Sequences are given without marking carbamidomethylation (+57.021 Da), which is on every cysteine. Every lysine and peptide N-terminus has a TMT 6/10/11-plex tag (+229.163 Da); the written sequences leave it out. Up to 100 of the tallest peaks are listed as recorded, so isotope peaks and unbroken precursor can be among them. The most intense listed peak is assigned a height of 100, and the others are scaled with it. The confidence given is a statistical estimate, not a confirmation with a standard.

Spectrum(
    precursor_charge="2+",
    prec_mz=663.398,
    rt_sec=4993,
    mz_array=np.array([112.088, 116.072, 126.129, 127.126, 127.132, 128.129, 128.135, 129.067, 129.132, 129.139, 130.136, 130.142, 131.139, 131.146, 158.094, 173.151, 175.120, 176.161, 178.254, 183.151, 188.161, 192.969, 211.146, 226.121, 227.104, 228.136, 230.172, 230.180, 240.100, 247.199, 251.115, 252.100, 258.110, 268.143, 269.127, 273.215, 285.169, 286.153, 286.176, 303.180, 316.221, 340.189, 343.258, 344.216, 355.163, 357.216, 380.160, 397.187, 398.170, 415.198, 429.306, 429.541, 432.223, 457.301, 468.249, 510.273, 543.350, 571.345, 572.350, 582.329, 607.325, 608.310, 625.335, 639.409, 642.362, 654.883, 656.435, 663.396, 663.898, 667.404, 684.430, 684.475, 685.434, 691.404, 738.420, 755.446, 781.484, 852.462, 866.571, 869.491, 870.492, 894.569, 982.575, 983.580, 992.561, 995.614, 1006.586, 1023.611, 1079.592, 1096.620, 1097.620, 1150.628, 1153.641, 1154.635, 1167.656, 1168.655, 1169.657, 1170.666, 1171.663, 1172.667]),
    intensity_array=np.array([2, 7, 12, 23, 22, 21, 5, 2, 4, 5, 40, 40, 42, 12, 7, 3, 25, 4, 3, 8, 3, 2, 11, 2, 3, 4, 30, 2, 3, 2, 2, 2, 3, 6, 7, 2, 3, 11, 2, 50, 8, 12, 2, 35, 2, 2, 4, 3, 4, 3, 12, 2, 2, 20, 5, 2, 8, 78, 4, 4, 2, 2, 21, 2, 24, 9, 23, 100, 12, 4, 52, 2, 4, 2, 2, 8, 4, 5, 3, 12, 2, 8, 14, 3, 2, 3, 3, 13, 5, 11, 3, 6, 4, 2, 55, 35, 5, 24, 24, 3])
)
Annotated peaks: 112.088 imm R-NH3, 126.129 tag reporter, 127.126 tag reporter, 127.132 tag reporter, 128.129 tag reporter, 128.135 tag reporter, 129.132 tag reporter, 129.139 tag reporter, 130.136 tag reporter, 130.142 tag reporter, 131.139 tag reporter, 131.146 tag reporter, 158.094 y1-NH3, 175.120 y1, 183.151 int IP-CO, 211.146 int IP, 228.136 int LN, 230.172 intact tag, 240.100 int EQ-H2O, 258.110 int EQ, 285.169 y2-H2O, 286.153 y2-NH3, 303.180 y2, 316.221 a1, 340.189 int PLE, 344.216 b1, 415.198 y3-NH3, 429.306 a2, 432.223 y3, 457.301 b2, 468.249 int PLEQ, 543.350 a3, 571.345 b3, 572.350 b3 isotope, 625.335 y5-NH3, 642.362 y5, 654.883 precursor-NH3++, 656.435 a4, 663.396 precursor++, 663.898 precursor++ isotope, 667.404 b4-NH3, 684.430 b4, 685.434 b4 isotope, 738.420 y6-NH3, 755.446 y6, 781.484 b5, 852.462 y7-NH3, 866.571 a6, 869.491 y7, 870.492 y7 isotope, 894.569 b6, 982.575 y8, 983.580 y8 isotope, 995.614 a7, 1006.586 b7-NH3, 1023.611 b7
Candidate peptides:
- NLNIPLEQR [very high, 99%]
Chemical formula: C55[13C]4H101N16[15N]O17
Calculated mass: 1324.7666 Da
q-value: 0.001
From protein: Uncharacterized protein (Dhaf_3031, B8FZZ3)
Protein positions: 75-83

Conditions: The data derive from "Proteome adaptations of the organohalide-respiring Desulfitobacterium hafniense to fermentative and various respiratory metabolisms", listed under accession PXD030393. This one is from Desulfitobacterium hafniense DCB-2. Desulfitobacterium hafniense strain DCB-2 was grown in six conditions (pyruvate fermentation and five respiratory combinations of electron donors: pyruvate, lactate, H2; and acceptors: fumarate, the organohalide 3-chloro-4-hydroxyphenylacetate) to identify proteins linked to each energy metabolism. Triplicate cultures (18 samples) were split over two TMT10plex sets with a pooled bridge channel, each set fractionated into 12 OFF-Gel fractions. Sample details: strain: DCB-2; material: cells; extract: OFF-Gel peptide fraction; fraction: 08. The sample was digested using trypsin. Instrument used: Orbitrap Fusion Lumos. Fragmentation used: HCD.